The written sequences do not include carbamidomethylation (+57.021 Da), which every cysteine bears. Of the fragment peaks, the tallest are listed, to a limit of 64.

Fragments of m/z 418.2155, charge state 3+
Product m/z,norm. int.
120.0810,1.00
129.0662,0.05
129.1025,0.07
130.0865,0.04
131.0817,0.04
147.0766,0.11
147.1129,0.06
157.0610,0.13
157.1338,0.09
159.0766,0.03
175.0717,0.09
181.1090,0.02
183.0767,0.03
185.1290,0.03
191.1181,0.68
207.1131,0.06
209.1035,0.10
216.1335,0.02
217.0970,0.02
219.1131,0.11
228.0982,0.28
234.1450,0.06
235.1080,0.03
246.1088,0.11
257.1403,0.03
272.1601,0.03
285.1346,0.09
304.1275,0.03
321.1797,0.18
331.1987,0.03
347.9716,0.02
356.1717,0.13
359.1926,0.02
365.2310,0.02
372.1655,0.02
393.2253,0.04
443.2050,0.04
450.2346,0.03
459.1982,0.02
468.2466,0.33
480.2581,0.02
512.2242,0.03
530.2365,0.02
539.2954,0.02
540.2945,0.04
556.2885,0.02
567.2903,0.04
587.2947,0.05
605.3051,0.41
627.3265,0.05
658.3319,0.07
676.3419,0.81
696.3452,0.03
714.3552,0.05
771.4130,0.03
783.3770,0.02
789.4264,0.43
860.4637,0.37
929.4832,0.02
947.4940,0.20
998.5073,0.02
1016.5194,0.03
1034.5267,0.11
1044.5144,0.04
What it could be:
- AFSSAIAHFSSK (prob. 99%)
Modified residues: none
Chemical formula: C57H85N15O17
Intensity explained: 92%
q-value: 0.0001
Source protein: Antichymotrypsin-2-like isoform X1 (LOC113492637, A0A7E5VCJ0)
Organism: Trichoplusia ni
Measured neutral mass: 1251.625 Da
Peak assignments:
* 120.0810 = F immonium
* 129.1025 = y1-18
* 130.0865 = y1-17
* 131.0817 = SA-28 internal
* 147.0766 = SS-28 internal
* 147.1129 = y1
* 157.0610 = SS-18 internal
* 157.1338 = AI-28 internal
* 159.0766 = SA internal
* 175.0717 = SS internal
* 181.1090 = AH-28 internal
* 185.1290 = AI internal
* 191.1181 = a2
* 207.1131 = FS-28 internal
* 209.1035 = AH internal
* 216.1335 = y2-18
* 217.0970 = FS-18 internal
* 219.1131 = b2
* 228.0982 = SSA-18 internal
* 234.1450 = y2
* 235.1080 = FS internal
* 246.1088 = SSA internal
* 257.1403 = HF-28 internal
* 272.1601 = SAI internal
* 285.1346 = HF internal
* 321.1797 = y3
* 356.1717 = AHF internal
* 359.1926 = SSAI internal
* 372.1655 = HFS internal
* 393.2253 = AIAH internal
* 443.2050 = AHFS internal
* 450.2346 = y4-18
* 459.1982 = HFSS internal
* 468.2466 = y4
* 587.2947 = y5-18
* 605.3051 = y5
* 658.3319 = y6-18
* 676.3419 = y6
* 771.4130 = y7-18
* 789.4264 = y7
* 860.4637 = y8
* 929.4832 = y9-18
* 947.4940 = y9
* 1016.5194 = y10-18
* 1034.5267 = y10

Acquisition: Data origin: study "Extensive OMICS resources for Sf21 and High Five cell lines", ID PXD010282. Organisms in this study: Spodoptera frugiperda and Trichoplusia ni. Experimental condition: strain: High Five; material: cells; extract: tryptic peptides, high pH reversed-phase prefractionated; method: MaxQuant Andromeda peak list, HCD FTMS. Digestion: trypsin. The software merged each recognised isotope cluster into one peak at charge 1.